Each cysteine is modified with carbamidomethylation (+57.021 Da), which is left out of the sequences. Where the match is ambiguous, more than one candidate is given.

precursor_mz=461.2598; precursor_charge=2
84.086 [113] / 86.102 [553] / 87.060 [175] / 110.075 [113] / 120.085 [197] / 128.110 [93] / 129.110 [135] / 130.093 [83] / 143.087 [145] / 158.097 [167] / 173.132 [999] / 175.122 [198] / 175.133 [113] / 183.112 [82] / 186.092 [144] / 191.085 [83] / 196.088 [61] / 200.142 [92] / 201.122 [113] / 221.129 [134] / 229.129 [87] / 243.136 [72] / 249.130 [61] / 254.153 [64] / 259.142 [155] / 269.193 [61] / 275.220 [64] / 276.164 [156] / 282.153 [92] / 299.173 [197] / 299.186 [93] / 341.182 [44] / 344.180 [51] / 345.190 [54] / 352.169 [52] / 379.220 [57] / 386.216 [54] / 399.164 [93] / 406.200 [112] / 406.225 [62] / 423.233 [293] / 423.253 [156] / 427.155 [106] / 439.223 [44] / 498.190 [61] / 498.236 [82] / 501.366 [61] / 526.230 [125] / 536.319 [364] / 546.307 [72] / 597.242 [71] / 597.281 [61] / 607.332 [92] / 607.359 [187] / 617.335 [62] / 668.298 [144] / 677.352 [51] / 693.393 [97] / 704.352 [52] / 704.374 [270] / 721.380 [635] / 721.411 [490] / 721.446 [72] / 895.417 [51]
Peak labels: 173.13 -> a_2; 721.41 -> y_6; 536.32 -> y_4; 423.23 -> y_3; 704.37 -> y_6-NH3; 175.12 -> y_1; 299.17 -> int. LNA; 607.36 -> y_5; 158.10 -> y_1-NH3; 276.16 -> y_2; 259.14 -> y_2-NH3; 201.12 -> b_2; 406.20 -> y_3-NH3; 183.11 -> b_2-H2O; 386.22 -> b_4
Rank 1: SLNALFTR (99%)
Chemical formula: C41H68N12O12
Theoretical neutral mass: 920.5080 Da
Share of listed intensity explained: 42%
Measured neutral mass: 920.505 Da
Residues the ladder does not order: S1-L2

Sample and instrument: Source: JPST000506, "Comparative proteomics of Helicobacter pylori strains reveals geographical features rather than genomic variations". The sample: organism: Helicobacter pylori. Enzyme used for proteolysis: trypsin.